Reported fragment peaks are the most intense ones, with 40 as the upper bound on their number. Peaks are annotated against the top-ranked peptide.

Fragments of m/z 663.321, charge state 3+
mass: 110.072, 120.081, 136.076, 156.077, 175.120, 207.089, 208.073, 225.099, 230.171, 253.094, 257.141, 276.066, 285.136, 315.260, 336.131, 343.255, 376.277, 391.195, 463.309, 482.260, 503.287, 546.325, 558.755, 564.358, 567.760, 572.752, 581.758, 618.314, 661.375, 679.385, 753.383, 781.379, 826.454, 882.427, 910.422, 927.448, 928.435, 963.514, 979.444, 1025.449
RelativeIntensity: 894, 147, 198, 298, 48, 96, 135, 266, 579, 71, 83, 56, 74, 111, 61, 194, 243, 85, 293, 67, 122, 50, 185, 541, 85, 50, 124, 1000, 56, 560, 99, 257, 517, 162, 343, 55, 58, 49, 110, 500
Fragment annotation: 376.277 y1 +K[TMT6plex]; 463.309 y2 +S; 564.358 y3 +T; 679.385 y4 +N[Deamidated]; 826.454 y5 +F; 963.514 y6 +H; 482.260 y6++; 343.255 b1 +[TMT6plex]-L; 503.287 b2 +C[Carbamidomethyl]; 618.314 b3 +D; 781.379 b4 +Y; 910.422 b5 +E; 1025.449 b6 +N[Deamidated]; 581.758 b7++ +H; 661.375 y4-H2O; 572.752 b7-H2O++; 315.260 a1; 753.383 a4; 882.427 a5; 225.099 internal N[Deamidated]H-CO; 253.094 internal N[Deamidated]H; 257.141 internal HF-CO; 276.066 internal C[Carbamidomethyl]D; 285.136 internal HF; 110.072 Imm-H; 120.081 Imm-F; 136.076 Imm-Y; 230.171 tag ion
Putative IDs:
1. [TMT6plex]-LC[Carbamidomethyl]DYEN[Deamidated]HFN[Deamidated]TSK[TMT6plex] | 99%
Mods: a TMT 6/10/11-plex tag on the N-terminus, carbamidomethylation on C2, deamidation on N6, deamidation on N9 and a TMT 6/10/11-plex tag on K12
Elemental formula: C81[13C]8H132N18[15N]2O29S
Species: Mus musculus
Precursor neutral mass: 1986.941 Da
Order not fixed by the main ion series: none

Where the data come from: Organism of origin: Mus musculus.